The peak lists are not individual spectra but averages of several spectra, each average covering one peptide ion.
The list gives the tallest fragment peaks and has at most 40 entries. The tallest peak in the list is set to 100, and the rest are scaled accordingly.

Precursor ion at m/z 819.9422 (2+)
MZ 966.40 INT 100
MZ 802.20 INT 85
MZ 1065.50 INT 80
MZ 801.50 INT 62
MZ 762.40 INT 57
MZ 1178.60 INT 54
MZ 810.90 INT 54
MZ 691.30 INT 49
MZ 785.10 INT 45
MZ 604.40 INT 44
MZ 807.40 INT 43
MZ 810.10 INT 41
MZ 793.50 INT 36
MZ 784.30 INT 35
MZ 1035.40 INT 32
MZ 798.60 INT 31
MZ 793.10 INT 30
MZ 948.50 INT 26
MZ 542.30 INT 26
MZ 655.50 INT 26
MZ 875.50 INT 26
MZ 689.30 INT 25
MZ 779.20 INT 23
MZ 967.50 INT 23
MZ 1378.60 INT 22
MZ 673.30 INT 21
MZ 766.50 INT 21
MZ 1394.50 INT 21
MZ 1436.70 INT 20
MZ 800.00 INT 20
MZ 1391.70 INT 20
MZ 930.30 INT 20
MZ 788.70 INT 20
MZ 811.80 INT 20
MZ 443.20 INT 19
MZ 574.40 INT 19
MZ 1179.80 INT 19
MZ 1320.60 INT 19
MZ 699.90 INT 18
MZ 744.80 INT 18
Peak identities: 443.20 b4-H2O | 574.40 b5 | 604.40 y6 | 673.30 b6 | 691.30 y7 | 762.40 y8 | 810.90 parent-H2O++ | 948.50 b9 | 966.40 y10 | 967.50 y10 isotope | 1035.40 b10 | 1065.50 y11 | 1178.60 y12 | 1320.60 b13 | 1378.60 y14 | 1391.70 b14
Peptide matches:
#1 M[Oxidation]LSIIVFGASGDLATK - very high, 99%
Modified residues: oxidation on M1
Monoisotopic mass: 1637.8698 Da
Cleavages seen: 9 of 15

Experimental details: Organism of origin: Schizosaccharomyces pombe. The peptide ions were fragmented by CID. Low-resolution MS/MS; allow 0.5 m/z on fragment masses.